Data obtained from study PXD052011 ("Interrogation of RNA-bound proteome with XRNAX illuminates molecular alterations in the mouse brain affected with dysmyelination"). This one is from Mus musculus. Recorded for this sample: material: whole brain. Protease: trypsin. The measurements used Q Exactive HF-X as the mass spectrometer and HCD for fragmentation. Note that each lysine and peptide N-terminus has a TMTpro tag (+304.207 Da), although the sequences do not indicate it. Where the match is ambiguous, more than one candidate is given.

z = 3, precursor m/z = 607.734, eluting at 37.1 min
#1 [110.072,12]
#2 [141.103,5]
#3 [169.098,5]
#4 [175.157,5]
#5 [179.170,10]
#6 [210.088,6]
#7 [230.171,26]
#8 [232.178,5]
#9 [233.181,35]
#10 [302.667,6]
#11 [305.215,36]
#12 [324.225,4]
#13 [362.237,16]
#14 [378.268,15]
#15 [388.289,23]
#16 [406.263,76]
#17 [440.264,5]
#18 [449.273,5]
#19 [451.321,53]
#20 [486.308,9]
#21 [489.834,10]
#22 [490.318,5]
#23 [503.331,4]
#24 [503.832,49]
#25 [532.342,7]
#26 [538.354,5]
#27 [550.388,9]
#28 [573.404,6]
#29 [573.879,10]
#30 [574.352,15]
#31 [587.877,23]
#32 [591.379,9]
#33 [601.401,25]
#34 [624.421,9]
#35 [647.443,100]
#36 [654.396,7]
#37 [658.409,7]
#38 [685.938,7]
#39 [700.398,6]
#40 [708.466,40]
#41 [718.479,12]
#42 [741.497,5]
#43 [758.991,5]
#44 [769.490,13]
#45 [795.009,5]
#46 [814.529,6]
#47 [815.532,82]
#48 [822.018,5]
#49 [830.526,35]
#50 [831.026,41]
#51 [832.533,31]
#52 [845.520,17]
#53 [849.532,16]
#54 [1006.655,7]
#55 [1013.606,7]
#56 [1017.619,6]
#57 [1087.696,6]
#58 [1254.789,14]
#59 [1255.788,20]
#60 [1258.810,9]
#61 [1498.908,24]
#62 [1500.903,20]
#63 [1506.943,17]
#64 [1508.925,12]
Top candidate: TPAKPAPVK
How sure: 99%
PTMs: only the fixed ones | Monoisotopic mass: 1820.1705 Da | Intensity explained: 52% | Bonds covered: 7 of 8 | Protein's organism: Mus musculus | Observed mass: 1820.180 Da | Order not shown by the fragments: P2-A3
Fragment ions: 647.443 (y(3)), 815.532 (y(5)), 406.263 (b(1)), 451.321 (y(1)), 503.832 (b(4)²⁺), 708.466 (y(8)²⁺), 305.215 (intact tag), 601.401 (int(PAK)), 587.877 (b(6)²⁺), 378.268 (a(1)), 574.352 (b(3)), 769.490 (int(PAKPA)), 718.479 (y(4)), 624.421 (y(6)²⁺), 550.388 (y(2)), 1006.655 (b(4)), 685.938 (b(8)²⁺), 141.103 (int(PA-CO)), 169.098 (int(PA)), 324.225 (y(3)²⁺)